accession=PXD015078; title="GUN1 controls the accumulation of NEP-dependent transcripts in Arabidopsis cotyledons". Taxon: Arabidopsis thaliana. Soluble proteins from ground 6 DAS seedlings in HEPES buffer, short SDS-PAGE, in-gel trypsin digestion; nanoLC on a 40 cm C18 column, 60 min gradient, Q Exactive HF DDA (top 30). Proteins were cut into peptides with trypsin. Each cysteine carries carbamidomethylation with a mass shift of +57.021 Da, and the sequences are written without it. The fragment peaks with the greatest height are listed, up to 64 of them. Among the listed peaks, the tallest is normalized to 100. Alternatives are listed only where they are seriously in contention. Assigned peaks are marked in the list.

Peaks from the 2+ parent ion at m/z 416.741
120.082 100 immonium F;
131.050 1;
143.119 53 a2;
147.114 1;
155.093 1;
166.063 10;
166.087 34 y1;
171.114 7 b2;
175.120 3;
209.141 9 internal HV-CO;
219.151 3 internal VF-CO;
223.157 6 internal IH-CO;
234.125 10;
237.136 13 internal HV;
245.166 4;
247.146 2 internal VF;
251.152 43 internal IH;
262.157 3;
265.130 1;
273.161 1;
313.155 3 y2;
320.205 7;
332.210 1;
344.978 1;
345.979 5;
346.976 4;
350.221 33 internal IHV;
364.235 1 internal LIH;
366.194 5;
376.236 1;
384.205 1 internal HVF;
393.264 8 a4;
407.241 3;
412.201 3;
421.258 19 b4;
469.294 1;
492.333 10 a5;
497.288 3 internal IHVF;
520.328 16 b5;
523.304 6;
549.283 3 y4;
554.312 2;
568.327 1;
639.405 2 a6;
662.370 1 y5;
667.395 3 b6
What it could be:
* GLIHVFF | 0.95
Mods: none
Elemental formula: C43H61N9O8
Bonds covered: 5 of 6
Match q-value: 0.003